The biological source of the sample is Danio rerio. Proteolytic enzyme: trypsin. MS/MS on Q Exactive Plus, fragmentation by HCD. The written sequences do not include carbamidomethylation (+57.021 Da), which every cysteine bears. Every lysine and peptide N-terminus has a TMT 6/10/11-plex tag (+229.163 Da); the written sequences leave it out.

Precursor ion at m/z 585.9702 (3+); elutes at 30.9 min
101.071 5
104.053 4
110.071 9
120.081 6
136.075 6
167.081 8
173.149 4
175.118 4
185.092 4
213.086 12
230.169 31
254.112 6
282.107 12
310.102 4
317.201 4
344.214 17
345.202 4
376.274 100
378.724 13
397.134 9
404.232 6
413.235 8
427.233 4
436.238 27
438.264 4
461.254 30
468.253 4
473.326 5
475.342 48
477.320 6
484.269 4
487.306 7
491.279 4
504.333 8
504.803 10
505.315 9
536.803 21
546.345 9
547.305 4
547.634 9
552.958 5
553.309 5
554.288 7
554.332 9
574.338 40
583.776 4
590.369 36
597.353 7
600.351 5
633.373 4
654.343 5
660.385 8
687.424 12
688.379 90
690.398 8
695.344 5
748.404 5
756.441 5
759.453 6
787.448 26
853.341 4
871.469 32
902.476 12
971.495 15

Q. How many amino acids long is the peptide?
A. Number of residues: 12.

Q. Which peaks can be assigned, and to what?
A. PD-CO internal = 185.09, PD internal = 213.09, tag ion = 230.17, b1+ = 317.20, y4++ = 344.21, y1+ = 376.27, y5-H3PO4++ = 378.72, b2+ = 404.23, y6-H3PO4++ = 436.24, b3+ = 461.25, y2+ = 475.34, a4+ = 546.35, parent-H3PO4+++ = 553.31, b4+ = 574.34, y3+ = 590.37, a5+ = 660.39, y4+ = 687.42, b5+ = 688.38, y5-H3PO4+ = 756.44, a6+ = 759.45, b6+ = 787.45, y6-H3PO4+ = 871.47, b7+ = 902.48, b8-H3PO4+ = 971.50

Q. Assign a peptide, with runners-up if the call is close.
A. SSGLNVDS[Phospho]PDVK (confident)